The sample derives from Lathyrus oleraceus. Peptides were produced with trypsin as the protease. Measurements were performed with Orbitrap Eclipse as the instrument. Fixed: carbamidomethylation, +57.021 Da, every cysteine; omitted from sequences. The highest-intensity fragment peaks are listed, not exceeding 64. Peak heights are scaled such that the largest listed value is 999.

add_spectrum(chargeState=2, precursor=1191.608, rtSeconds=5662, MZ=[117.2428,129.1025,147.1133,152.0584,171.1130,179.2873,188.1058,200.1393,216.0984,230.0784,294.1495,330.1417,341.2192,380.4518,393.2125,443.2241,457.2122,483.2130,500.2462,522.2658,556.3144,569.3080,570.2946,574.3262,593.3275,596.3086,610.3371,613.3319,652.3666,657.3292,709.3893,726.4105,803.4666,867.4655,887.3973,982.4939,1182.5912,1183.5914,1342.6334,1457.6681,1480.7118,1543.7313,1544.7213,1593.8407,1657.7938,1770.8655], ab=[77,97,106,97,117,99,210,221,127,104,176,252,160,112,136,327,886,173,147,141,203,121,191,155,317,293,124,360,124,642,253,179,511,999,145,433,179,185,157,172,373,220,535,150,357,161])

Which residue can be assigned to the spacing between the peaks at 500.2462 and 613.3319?
The interval measures 113.0857 and matches leucine or isoleucine (L/I), residue mass 113.0841.

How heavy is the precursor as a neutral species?
The value is 2381.201 Da, the product of (m/z − 1.00728) and 2.

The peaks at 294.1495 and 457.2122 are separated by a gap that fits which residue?
The step is 163.0627; tyrosine (Y) has residue mass 163.0633 and matches it.

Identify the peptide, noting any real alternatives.
AVSQNLLLSNCSIDPISIYM(ox)K - near certain, 99%

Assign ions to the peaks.
867.4655 y7
457.2122 y3
657.3292 y5
803.4666 y7-CH4SO
982.4939 y8
613.3319 b6
443.2241 internal SQNL
593.3275 y5-CH4SO
596.3086 b6-NH3
709.3893 b7-NH3
330.1417 internal SQN
1543.7313 y13
570.2946 y4
1183.5914 b11-NH3
726.4105 b7
294.1495 y2
341.2192 internal NLL
1342.6334 y11
574.3262 internal PISIY
500.2462 b5
393.2125 y3-CH4SO
216.0984 internal SQ
171.1130 b2
147.1133 y1
129.1025 y1-H2O

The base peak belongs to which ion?
m/z 867.4655 is identified as y7, representing the last 7 residues (PISIYMK), charge 1+.

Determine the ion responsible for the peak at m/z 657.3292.
The peak at m/z 657.3292 is the ion y5, which here means the last 5 residues (SIYMK), charge 1+.

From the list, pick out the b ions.
b2, b5, b6 and b7.